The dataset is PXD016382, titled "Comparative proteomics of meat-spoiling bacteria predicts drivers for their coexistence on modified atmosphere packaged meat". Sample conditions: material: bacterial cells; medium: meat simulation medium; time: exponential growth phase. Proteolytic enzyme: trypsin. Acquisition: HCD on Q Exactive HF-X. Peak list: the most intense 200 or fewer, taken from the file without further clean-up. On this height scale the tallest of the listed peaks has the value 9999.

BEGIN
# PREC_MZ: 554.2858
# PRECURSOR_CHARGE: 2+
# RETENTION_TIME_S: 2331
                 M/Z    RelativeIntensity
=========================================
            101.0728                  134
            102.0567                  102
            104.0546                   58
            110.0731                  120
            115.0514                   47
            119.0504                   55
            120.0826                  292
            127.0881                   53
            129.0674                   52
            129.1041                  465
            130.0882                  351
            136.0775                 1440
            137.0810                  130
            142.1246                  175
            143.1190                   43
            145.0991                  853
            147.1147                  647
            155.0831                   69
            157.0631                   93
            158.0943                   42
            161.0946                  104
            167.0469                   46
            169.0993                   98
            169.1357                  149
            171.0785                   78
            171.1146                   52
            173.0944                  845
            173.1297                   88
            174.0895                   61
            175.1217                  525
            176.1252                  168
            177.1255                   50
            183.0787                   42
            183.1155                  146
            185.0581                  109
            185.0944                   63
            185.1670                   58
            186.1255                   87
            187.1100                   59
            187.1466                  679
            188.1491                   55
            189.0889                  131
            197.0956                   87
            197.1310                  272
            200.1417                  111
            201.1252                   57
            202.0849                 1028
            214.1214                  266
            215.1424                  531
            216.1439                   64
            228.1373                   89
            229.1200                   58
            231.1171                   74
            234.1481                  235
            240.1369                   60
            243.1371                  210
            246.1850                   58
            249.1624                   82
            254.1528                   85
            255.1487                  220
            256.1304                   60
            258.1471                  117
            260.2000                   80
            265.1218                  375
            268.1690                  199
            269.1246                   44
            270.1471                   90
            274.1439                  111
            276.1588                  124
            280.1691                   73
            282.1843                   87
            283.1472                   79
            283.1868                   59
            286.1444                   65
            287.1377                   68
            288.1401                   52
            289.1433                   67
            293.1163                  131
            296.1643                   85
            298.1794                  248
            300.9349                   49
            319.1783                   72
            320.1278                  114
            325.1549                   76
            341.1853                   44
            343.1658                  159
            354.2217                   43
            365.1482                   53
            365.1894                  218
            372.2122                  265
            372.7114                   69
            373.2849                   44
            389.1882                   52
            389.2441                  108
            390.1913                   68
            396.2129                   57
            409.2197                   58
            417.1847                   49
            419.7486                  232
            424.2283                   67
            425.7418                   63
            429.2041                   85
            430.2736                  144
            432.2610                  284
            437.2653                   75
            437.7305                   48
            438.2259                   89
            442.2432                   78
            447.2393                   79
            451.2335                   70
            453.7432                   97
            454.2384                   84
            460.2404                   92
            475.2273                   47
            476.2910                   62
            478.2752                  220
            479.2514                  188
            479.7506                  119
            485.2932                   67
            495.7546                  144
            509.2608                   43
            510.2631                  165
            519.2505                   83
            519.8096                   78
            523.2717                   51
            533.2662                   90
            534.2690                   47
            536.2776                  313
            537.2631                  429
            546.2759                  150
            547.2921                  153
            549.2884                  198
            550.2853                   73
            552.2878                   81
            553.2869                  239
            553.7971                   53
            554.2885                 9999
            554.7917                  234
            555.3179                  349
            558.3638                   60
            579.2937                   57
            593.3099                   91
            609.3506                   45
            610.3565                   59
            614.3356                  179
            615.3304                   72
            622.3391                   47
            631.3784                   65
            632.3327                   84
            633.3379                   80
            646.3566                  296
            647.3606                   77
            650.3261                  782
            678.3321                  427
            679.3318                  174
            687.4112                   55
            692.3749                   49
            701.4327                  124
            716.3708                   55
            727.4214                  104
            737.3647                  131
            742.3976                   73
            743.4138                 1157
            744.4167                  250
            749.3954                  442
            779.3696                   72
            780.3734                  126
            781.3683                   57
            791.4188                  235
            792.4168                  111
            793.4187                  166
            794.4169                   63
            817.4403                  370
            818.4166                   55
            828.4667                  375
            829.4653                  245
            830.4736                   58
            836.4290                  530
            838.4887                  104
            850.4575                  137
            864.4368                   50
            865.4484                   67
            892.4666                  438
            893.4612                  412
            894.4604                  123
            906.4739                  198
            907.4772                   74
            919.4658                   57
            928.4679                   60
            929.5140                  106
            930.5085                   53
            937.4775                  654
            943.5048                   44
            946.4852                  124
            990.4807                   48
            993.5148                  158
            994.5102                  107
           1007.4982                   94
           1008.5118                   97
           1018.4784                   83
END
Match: SNYPVDLGSR
Probability correct: 0.99
Other possibilities: none in contention
Precursor mass error: +19.3 ppm
Share of listed intensity explained: 16%
Bond coverage: 7 of 9
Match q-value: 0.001
Observed mass: 1106.557 Da
Stretches of unproven order: S1-N2, G8-S9
What each peak is: 136.0775 is Y immonium, 137.0810 is Y immonium+i, 158.0943 is y1-NH3, 174.0895 is a2, 175.1217 is y1, 176.1252 is y1+i, 185.0581 is b2-NH3, 202.0849 is b2, 240.1369 is LGS-H2O internal, 258.1471 is LGS internal, 274.1439 is y5^2, 286.1444 is DLG internal, 319.1783 is y3, 365.1482 is b3, 372.2122 is y7^2, 372.7114 is y7^2+i, 432.2610 is y4, 453.7432 is y8^2, 475.2273 is YPVD internal, 547.2921 is y5, 646.3566 is y6, 647.3606 is y6+i, 743.4138 is y7, 744.4167 is y7+i, 906.4739 is y8, 907.4772 is y8+i
Looks chimeric with: YEGELEIEK (2+, m/z 555.28): 147.1147 is y1, 276.1588 is y2, 293.1163 is b2, 389.2441 is y3, 631.3784 is y5, 817.4403 is y7, 946.4852 is y8